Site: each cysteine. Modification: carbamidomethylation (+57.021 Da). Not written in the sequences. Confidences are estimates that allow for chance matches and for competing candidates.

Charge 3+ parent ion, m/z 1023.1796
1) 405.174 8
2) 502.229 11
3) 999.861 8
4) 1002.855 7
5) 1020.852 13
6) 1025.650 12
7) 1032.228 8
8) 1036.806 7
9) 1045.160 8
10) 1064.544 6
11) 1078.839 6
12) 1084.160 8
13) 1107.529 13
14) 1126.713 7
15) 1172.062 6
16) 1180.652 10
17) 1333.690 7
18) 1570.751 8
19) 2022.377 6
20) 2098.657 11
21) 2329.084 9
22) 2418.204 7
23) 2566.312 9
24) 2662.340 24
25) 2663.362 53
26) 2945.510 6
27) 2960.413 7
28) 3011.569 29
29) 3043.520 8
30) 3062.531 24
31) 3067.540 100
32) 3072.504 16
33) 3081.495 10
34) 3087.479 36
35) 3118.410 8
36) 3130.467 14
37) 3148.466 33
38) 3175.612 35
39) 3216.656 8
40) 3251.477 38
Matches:
1. EAGFPPGVVNIVPGYGPTAGAAISSHMDIDK: about even
Peak annotations: [(1570.751, "y16+"), (1107.529, "y22++"), (2566.312, "y26+"), (2663.362, "y27+"), (405.174, "b4+"), (502.229, "b5+"), (1180.652, "b12+"), (1064.544, "b11-NH3+")]

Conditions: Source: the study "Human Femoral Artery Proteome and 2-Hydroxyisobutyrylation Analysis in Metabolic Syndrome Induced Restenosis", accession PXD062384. The biological source of the sample is Homo sapiens. Tissue ground in liquid nitrogen, lysed in Triton X-100 buffer with protease inhibitors, acetone precipitated, trypsin digested, reduced and alkylated, desalted on Strata X SPE; Khib peptide enrichment for the modification analysis; timsTOF Pro LC-MS/MS. Peptides were produced with trypsin as the protease. The peptides were measured on timsTOF Pro. Note that fragments of known charge are reported as if singly charged.